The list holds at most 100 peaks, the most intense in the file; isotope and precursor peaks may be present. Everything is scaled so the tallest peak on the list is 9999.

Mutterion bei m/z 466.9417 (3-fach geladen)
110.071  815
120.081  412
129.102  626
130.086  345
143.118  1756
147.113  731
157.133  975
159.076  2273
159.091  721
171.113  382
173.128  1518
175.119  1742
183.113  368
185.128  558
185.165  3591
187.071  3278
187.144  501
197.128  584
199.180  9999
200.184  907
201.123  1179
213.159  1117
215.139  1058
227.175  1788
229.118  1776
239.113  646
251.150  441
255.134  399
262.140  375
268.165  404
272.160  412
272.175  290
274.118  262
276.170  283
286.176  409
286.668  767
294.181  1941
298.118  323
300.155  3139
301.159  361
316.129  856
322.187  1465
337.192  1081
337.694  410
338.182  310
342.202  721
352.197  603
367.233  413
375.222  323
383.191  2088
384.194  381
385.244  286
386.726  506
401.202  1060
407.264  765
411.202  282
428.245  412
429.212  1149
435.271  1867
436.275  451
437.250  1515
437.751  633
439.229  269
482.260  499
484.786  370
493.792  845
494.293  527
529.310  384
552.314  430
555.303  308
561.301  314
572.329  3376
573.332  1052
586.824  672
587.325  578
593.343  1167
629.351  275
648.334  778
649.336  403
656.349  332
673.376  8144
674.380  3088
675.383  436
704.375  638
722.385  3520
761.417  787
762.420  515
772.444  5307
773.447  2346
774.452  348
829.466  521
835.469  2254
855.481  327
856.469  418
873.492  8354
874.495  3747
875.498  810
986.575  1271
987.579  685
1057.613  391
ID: LLDALTVTHLFR (prob. 99%)
Modified residues: none
Chemical formula: C65H107N17O17
Calculated monoisotopic mass: 1397.8031 Da
Mass error: +0.1 ppm
Explained intensity: 74%
Bonds covered: 10 of 11
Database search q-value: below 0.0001
Taxon: Dicentrarchus labrax
Observed mass: 1397.803 Da
Labelled peaks:
y1	175.12
y2	322.19
y3	435.27
y4	572.33
y4 2+	286.67
y5	673.38
y5 2+	337.19
y6	772.44
y6 2+	386.73
y7	873.49
y7 2+	437.25
y8	986.58
y8 2+	493.79
y9	1057.61
y9 2+	529.31
y10 2+	586.82
b2	227.18
b3	342.20
y4-NH3	555.30
y5-NH3	656.35
y7-H2O	855.48
y7-NH3	856.47
y7-H2O 2+	428.25
y8-H2O 2+	484.79
a2	199.18
AL-CO internal	157.13
DA-CO internal	159.08
TV-CO internal	173.13
TV-H2O internal	183.11
AL internal	185.13
DA internal	187.07
LT-CO internal	187.14
LT-H2O internal	197.13
TV internal	201.12
LT internal	215.14
LD internal	229.12
TH internal	239.11
HL internal	251.15
ALT-H2O internal	268.17
ALT internal	286.18
LDA internal	300.16
VTH internal	338.18
THL internal	352.20
ALTV internal	385.24
DALT internal	401.20
TVTH internal	439.23
imm H	110.07
imm F	120.08
a2 isotope	200.18
LDA internal isotope	301.16
y5 2+ isotope	337.69
y3 isotope	436.28
y7 2+ isotope	437.75
y8 2+ isotope	494.29
y4 isotope	573.33
y10 2+ isotope	587.33
y5 isotope	674.38
y5 2nd isotope	675.38
y6 isotope	773.45
y6 2nd isotope	774.45
y7 isotope	874.50
y7 2nd isotope	875.50
y8 isotope	987.58
Looks chimeric with: VLEWIFK (2+), giving y1 147.11, b2 213.16, y2 294.18, y3 407.26, y4 593.34, y5 722.39, y6 835.47

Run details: Organism: Dicentrarchus labrax. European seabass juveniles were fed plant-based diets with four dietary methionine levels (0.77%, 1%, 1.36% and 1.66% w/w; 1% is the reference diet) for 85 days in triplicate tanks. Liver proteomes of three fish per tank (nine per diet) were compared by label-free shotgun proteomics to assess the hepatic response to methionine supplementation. The sample: material: liver; time: 85 days of feeding. The proteins had been digested by trypsin. The measurements were made on Q Exactive.